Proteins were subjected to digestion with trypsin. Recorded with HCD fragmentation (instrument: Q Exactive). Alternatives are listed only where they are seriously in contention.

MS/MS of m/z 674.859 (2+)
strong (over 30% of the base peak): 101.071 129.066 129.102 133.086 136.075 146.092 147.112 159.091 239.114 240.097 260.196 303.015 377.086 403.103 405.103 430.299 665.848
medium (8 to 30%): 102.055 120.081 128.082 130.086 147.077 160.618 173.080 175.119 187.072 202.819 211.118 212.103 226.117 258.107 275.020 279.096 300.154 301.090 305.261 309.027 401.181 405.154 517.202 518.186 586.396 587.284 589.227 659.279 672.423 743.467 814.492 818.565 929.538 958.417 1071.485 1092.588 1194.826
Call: QQYDAALEGLLK [0.99]
PTMs: none
Calculated monoisotopic mass: 1347.7034 Da
Bond coverage: 8 of 11
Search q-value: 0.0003
Precursor neutral mass: 1347.703 Da
Stretches of unproven order: L7-E8, G9-L10
Ion assignments:
- 147.112: y1
- 260.196: y2
- 430.299: y4
- 672.423: y6
- 743.467: y7
- 814.492: y8
- 929.538: y9
- 1092.588: y10
- 129.102: y1-H2O
- 130.086: y1-NH3
- 239.114: b2-H2O
- 240.097: b2-NH3
- 517.202: b4-H2O
- 518.186: b4-NH3
- 589.227: b5-NH3
- 659.279: b6-H2O
- 958.417: b9-H2O
- 101.071: a1
- 665.848: precursor-H2O^2
- 187.072: int(DA)
- 258.107: int(DAA)
- 279.096: int(YD)
- 300.154: int(LEG)
- 102.055: imm E
- 136.075: imm Y